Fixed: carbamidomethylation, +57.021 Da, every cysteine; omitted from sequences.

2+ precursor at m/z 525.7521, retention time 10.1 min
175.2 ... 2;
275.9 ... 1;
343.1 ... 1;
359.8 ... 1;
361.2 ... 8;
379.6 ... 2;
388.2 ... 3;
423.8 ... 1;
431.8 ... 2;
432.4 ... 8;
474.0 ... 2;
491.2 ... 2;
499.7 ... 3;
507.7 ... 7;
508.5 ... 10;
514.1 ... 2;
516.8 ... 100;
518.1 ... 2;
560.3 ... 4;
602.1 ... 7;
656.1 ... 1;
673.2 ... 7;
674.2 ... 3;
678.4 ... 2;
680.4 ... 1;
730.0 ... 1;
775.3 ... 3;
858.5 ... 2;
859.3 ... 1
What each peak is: 516.8 -> prec-H2O(2+) | 432.4 -> y4 | 361.2 -> y3 | 673.2 -> b6-NH3 | 602.1 -> b5-NH3 | 560.3 -> y5 | 388.2 -> y7(2+) | 775.3 -> y7
Best match: QFTNQAGER
Estimated confidence: high
Other contenders: none found
PTMs: none
Elemental formula: C43H67N15O16
Precursor error: +0.6 ppm
Matched intensity: 75%
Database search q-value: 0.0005
Protein: Single-stranded DNA-binding protein (C8U37_11359, A0A2T5IIM9)
Residues: 36-44
Precursor neutral mass: 1049.490 Da
Residues whose order the peaks leave open: Q1-F2, T3-N4, G7-R9

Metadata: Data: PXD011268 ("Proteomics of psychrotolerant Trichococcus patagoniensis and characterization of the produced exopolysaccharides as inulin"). Taxon: Trichococcus patagoniensis. Sample conditions: strain: DSM 18806T; material: cells; treatment: growth at 30 °C; extract: French press lysate, in-gel tryptic digest; fraction: gel slice d. Peptides were produced with trypsin as the protease. The measurements used LTQ Orbitrap as the mass spectrometer and CID for fragmentation. The fragment scans are low resolution (about ±0.5 m/z).